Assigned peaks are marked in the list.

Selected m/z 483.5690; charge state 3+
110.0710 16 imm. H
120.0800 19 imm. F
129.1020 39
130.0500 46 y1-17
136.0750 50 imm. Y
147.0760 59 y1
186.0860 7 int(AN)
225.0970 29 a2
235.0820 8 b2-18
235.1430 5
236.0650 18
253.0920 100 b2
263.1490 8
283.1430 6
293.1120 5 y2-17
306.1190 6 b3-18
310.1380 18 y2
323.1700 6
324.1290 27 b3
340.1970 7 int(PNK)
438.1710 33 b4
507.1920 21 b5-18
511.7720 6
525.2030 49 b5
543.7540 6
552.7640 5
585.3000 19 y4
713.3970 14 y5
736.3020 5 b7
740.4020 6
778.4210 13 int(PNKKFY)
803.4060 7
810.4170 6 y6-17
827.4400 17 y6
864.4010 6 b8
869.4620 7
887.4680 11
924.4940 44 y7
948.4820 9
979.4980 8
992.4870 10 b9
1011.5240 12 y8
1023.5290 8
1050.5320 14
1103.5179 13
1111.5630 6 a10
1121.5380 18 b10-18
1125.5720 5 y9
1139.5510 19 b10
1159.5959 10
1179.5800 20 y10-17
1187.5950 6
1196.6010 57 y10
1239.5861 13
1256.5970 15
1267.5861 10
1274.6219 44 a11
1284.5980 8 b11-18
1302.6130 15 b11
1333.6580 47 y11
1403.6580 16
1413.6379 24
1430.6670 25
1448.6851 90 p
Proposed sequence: DHANSPNKKFYQ - 99%
Precursor error: +0.5 ppm | Intensity explained: 76% | Protein: Trifunctional enzyme subunit alpha, mitochondrial (HADHA, P40939) | Measured neutral mass: 1447.685 Da

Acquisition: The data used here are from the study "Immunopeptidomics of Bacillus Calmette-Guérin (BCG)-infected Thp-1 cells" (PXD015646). Sample details: organism: Homo sapiens infected with Mycobacterium bovis BCG; strain: THP-1; material: macrophage-like cells (PMA-differentiated); treatment: infection with BCG-GFP; extract: HLA class I-bound peptides (W6/32 immunoprecipitation); fraction: pooled odd HPLC fractions. The peptides went into the measurement without being digested by a protease. Note that the instrument was Orbitrap Fusion Lumos.